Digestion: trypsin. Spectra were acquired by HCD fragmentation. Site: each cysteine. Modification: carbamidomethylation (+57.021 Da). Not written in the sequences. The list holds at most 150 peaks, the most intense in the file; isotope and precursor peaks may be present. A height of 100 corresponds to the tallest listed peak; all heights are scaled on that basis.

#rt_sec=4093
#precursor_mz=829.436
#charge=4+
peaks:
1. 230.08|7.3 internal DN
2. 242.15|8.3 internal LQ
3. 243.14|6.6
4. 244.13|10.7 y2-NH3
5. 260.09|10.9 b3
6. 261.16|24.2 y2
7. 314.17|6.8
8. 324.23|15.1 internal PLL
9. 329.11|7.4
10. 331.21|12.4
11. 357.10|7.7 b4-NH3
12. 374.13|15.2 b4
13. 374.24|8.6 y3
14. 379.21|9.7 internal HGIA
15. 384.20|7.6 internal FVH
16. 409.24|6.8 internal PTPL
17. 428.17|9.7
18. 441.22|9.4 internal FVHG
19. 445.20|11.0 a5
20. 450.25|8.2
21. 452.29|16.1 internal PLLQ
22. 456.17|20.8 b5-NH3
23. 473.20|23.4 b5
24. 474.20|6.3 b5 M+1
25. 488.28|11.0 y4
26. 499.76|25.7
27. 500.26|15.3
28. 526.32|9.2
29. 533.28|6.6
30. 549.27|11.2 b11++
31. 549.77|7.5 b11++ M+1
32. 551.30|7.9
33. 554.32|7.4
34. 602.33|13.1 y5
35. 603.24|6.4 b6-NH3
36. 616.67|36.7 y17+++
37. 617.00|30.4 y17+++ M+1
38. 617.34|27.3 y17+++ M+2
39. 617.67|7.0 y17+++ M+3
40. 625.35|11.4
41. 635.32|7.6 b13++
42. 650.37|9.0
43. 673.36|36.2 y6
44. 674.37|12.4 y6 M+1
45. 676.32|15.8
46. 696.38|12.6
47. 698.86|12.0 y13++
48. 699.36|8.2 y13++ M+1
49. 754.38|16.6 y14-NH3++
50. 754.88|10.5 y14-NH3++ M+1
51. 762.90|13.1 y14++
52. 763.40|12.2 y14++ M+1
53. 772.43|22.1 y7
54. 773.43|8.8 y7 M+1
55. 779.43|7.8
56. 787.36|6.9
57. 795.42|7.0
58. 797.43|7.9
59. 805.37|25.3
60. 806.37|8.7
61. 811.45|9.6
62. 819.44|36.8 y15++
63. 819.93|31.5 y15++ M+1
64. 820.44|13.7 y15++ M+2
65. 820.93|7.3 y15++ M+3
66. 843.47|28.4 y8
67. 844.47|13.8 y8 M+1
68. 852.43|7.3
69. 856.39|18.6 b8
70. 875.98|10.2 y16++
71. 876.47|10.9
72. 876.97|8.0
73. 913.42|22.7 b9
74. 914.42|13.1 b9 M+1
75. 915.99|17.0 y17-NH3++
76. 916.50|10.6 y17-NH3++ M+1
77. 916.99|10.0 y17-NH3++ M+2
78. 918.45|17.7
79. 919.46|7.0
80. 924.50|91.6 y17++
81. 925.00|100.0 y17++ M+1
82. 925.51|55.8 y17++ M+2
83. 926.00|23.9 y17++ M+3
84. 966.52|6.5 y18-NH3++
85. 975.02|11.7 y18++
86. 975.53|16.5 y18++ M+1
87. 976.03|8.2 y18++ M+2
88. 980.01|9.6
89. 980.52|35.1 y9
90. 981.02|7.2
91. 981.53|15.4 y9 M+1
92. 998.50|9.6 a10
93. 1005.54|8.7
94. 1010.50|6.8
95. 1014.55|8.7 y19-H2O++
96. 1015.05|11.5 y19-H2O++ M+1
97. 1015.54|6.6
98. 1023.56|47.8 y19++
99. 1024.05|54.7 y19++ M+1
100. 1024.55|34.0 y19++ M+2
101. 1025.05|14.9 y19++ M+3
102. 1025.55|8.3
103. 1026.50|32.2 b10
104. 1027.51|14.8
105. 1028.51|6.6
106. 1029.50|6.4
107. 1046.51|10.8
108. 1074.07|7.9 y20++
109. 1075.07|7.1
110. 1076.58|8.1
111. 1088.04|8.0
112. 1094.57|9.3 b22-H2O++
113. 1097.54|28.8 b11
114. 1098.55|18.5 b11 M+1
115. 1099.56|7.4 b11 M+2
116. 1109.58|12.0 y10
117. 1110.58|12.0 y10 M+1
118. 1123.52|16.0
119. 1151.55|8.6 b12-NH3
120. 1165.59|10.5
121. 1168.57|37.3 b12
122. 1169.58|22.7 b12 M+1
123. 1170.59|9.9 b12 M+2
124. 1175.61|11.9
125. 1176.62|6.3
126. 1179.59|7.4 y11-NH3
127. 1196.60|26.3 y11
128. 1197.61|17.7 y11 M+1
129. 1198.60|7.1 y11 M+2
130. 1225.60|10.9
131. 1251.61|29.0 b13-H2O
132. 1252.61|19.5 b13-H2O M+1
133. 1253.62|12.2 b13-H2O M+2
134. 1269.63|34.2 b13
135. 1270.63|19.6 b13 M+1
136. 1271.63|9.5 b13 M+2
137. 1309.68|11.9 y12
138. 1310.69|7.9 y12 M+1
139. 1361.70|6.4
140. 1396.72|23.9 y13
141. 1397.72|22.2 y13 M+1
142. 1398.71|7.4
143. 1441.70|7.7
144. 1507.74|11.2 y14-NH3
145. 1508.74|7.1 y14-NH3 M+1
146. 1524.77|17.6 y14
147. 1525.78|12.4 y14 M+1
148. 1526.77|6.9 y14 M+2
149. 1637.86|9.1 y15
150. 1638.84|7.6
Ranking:
  SGDNVFVHGIAATPTPLLQSLSEHAVANNLNK [high, 99%]
Mods: none
Share of listed intensity explained: 79%
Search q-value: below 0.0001
Observed mass: 3313.715 Da
Order not fixed by the main ion series: S1-D3, F6-H8, N31-K32